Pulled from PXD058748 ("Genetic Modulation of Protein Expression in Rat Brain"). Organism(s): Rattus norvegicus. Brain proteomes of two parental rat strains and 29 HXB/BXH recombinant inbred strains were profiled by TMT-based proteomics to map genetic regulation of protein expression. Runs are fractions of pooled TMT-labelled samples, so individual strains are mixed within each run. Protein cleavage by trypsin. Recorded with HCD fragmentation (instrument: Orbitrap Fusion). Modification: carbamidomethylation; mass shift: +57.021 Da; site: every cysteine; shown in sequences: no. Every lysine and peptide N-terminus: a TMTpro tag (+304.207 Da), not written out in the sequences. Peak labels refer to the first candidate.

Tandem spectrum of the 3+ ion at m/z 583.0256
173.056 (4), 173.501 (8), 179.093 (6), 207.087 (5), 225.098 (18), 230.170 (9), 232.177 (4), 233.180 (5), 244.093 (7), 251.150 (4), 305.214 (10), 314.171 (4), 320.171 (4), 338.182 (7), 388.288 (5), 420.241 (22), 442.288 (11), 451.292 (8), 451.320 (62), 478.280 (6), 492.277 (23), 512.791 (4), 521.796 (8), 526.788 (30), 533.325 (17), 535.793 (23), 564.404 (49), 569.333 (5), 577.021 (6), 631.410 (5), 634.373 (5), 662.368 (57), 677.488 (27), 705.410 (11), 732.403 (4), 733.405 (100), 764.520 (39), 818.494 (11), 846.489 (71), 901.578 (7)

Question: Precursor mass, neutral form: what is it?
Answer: First m/z − 1.00728, then × 3: 1746.055 Da.

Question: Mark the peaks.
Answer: 451.320 is y1, 564.404 is y2, 677.488 is y3, 764.520 is y4, 901.578 is y5, 451.292 is y5^2, 420.241 is b1, 533.325 is b2, 662.368 is b3, 733.405 is b4, 846.489 is b5, 492.277 is b6^2, 535.793 is b7^2, 442.288 is y5-H2O^2, 526.788 is b7-H2O^2, 634.373 is a3, 705.410 is a4, 818.494 is a5, 577.021 is prec-H2O^3, 207.087 is int. HS-H2O, 225.098 is int. HS, 251.150 is int. LH, 314.171 is int. LEA, 320.171 is int. LHS-H2O, 338.182 is int. LHS, 305.214 is tag ion

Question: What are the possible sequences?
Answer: DLEALHSLLK (99%)

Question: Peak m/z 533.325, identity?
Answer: The ion at m/z 533.325 is b2, corresponding to the first 2 residues (DL), charge 1+.